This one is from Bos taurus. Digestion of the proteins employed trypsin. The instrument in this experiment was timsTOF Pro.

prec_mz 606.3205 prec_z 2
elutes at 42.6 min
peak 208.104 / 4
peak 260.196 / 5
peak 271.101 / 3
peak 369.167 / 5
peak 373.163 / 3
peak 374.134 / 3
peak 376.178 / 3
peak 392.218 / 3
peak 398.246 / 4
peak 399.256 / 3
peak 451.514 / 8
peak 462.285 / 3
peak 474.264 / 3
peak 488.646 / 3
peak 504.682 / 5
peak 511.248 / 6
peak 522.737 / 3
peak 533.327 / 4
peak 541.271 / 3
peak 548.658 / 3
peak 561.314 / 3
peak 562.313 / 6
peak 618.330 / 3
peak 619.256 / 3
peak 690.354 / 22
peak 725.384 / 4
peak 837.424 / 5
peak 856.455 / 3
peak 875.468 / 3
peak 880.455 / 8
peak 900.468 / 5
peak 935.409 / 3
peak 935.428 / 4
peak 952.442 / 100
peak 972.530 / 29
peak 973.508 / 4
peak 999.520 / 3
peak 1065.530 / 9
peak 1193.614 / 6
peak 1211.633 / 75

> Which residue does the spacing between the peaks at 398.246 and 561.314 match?
Observed 163.068, residue mass 163.063, matched to tyrosine (Y).

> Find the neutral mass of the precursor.
1210.626 Da, the result of (m/z minus 1.00728) times 2.

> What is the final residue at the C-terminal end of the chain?
Lysine [K].

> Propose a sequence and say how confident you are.
RQLYEFDIK
Certainty: secure, 99%
Runners-up: nothing close

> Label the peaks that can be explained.
b7 at 952.442, parent at 1211.633, b5 at 690.354, b8 at 1065.530, y2 at 260.196, b6 at 837.424, b7-NH3 at 935.428, b3 at 398.246, b4 at 561.314

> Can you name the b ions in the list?
b3, b4, b5, b6, b7 and b8.

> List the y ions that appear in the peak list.
y2.

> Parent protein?
N-acetylglucosamine-6-sulfatase (GNS, Q1LZH9), residues 349 to 357.